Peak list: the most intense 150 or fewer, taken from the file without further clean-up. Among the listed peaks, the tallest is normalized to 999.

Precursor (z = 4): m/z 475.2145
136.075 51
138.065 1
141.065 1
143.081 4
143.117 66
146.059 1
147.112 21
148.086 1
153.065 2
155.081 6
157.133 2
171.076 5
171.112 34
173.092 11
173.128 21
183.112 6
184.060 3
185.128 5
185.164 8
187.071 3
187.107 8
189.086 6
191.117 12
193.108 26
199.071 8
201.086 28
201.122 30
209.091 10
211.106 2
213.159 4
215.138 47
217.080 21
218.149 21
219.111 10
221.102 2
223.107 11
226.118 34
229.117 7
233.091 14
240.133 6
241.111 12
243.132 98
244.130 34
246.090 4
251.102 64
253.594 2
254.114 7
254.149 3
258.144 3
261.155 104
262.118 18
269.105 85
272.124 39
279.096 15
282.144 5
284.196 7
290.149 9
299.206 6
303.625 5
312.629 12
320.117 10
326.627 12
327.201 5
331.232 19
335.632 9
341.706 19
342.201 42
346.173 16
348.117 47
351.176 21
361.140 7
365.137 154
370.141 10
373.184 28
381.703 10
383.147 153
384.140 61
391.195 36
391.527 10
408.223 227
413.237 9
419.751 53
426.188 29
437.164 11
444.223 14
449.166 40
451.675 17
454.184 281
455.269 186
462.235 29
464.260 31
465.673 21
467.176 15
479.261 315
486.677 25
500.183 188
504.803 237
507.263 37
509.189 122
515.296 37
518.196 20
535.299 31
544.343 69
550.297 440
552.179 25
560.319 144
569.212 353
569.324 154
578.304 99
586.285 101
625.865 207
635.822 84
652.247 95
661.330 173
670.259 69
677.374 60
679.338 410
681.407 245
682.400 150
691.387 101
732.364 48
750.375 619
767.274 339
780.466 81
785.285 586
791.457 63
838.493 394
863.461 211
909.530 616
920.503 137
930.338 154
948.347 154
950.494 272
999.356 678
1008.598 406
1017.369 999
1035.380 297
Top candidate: HMNADTDYSIAEAAFNK
Match probability: 0.99
Mods: none
Precursor error: -1.2 ppm
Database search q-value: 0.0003
Observed mass: 1896.829 Da
Ions assigned: Imm-Y (136.075); internal AA (143.081); y1 (147.112); internal IA-CO (157.133); internal AE-CO (173.092); internal SI-CO (173.128); internal SI-H2O (183.112); internal IA (185.128); internal AD (187.071); internal DT-CO (189.086); internal AF-CO (191.117); internal DT-H2O (199.071); internal AE (201.086); internal SI (201.122); internal DT (217.080); internal AF (219.111); internal YS-CO (223.107); internal YS-H2O (233.091); y4++ (240.133); a2 (241.111); y2-NH3 (244.130); internal MN (246.090); internal YS (251.102); internal AEA-H2O (254.114); y2 (261.155); internal FN (262.118); b2 (269.105); internal AEA (272.124); internal DY (279.096); internal AAF (290.149); b6-H2O++ (326.627); b6++ (335.632); b3-H2O (365.137); b3 (383.147); b7-H2O++ (384.140); y3-NH3 (391.195); y3 (408.223); a4 (426.188); b4 (454.184); y4-NH3 (462.235); b8-H2O++ (465.673); internal TDYS (467.176); y4 (479.261); b9-H2O++ (509.189); b9++ (518.196); y5 (550.297); b5 (569.212); b6-H2O (652.247); y6-H2O (661.330); b6 (670.259); y6 (679.338); y7-H2O (732.364); y7 (750.375); b7-H2O (767.274); b7 (785.285); y8 (863.461); b8-H2O (930.338); b8 (948.347); y9 (950.494); b9-H2O (1017.369); b9 (1035.380)
Probable co-eluting peptide: AVLEVAGVHNVLAK [z=3] - b2 (171.112); y2 (218.149); b3 (284.196); y3 (331.232); b4 (413.237); y5 (544.343); y7 (780.466)

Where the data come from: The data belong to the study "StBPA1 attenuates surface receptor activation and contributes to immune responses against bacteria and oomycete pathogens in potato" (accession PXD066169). This sample is of Solanum tuberosum origin. Conditions of this sample: material: recombinant protein (GST-StBPA) in vitro kinase reaction; treatment: MBP-StBAK1 kinase domain. Cleavage enzyme: trypsin. Run on Q Exactive.